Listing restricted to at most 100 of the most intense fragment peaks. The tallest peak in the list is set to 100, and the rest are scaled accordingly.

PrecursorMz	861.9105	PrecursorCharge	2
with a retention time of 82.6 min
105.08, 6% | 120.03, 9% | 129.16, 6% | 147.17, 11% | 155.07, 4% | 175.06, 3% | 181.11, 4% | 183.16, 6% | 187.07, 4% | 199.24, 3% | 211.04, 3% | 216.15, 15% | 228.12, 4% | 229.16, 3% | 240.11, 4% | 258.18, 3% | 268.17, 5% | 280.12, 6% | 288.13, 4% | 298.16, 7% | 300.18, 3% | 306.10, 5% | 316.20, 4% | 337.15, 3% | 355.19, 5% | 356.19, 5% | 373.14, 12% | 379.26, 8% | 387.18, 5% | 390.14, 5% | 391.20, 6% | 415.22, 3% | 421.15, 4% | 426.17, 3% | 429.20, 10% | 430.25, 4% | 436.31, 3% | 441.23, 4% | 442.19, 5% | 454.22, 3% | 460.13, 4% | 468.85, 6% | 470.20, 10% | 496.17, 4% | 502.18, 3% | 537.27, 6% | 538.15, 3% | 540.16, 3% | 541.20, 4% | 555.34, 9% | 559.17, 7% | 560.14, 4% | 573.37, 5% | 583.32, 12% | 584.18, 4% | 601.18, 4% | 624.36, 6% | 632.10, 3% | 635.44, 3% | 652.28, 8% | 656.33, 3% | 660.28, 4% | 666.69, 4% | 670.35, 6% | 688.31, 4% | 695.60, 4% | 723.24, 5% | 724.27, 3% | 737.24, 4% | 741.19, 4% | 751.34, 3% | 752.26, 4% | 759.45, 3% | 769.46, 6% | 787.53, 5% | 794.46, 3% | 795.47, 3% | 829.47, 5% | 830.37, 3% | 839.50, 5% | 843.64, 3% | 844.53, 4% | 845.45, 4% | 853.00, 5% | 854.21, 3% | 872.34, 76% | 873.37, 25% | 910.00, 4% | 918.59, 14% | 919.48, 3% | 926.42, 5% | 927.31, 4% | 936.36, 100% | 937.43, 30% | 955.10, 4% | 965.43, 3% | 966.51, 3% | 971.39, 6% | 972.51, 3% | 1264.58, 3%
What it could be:
1. EGFGPLSVPSQQSSM(+15.99)R (0.99)
Modified residues: oxidation on M15
Chemical formula: C72H115N21O26S
Calculated mass: 1721.8043 Da
Error: +1.3 ppm
Intensity explained: 37%
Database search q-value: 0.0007
Protein: Rab11 family-interacting protein 5 (Rab11fip5, Q6ZQ33)
Residues: 1054-1069
Protein's organism: Mus musculus
Measured neutral mass: 1721.806 Da
Ion assignments: 120.03 Imm-F | 175.06 y1 | 187.07 b2 | 306.10 a3 | 316.20 b3-H2O | 373.14 b4-H2O | 470.20 b5-H2O | 496.17 y4 | 573.37 a6 | 583.32 b6-H2O | 584.18 b6-H2O 13C | 601.18 b6 | 624.36 y5 | 660.28 a7 | 670.35 b7-H2O | 688.31 b7 | 752.26 y6 | 787.53 b8 | 839.50 y7 | 918.59 y8-H2O | 936.36 y8 | 937.43 y8 13C | 971.39 b10 | 972.51 b10 13C

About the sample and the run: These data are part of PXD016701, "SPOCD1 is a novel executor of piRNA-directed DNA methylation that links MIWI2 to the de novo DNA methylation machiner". In terms of species, the sample is from Mus musculus. Sample details: material: foetal testis; time: embryonic day 16.5; genotype: wild type; treatment: benzonase; extract: anti-HA immunoprecipitation. Peptides were produced with trypsin as the protease. Spectra from Orbitrap Fusion Lumos, fragmentation method HCD. Low-resolution MS/MS; allow 0.5 m/z on fragment masses.